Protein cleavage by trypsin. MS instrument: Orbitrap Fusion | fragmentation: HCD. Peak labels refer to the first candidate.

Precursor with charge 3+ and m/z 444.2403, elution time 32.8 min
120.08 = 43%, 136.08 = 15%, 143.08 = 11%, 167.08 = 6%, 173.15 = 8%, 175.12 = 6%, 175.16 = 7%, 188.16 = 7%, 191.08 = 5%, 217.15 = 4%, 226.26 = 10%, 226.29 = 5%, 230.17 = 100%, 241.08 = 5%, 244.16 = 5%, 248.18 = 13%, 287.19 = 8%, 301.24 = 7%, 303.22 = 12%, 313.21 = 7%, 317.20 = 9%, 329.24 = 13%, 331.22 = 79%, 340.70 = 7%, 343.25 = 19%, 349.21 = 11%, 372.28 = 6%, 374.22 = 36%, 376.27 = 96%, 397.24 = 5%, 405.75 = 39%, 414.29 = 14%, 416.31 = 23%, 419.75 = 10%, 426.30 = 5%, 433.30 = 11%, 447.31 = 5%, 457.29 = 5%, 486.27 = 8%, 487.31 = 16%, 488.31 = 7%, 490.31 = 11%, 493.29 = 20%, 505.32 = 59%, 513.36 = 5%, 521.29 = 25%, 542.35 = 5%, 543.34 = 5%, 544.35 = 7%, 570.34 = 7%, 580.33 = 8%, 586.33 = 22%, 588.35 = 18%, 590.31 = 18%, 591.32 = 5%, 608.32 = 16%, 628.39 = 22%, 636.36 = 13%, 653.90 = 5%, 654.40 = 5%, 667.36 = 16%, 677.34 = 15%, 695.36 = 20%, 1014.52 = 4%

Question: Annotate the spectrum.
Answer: 376.27 [y1 +K(tmt)], 505.32 [y2 +E], 636.36 [y3 +M], 317.20 [b1 +(tmt)-S], 374.22 [b2 +G], 521.29 [b3 +F], 608.32 [b4 +S], 695.36 [b5 +S], 244.16 [y2-H2O^2+], 590.31 [b4-H2O], 677.34 [b5-H2O], 493.29 [a3], 580.33 [a4], 667.36 [a5], 120.08 [imm(F)], 230.17 [cleaved tag]

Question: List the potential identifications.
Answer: (tmt)-SGFSSMEK(tmt)
Match confidence: firm
Could also be: none found

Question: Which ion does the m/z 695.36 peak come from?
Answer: At m/z 695.36: b5, corresponding to the first 5 residues (SGFSS), charge 1+.

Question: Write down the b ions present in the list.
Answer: b1, b2, b3, b4 and b5.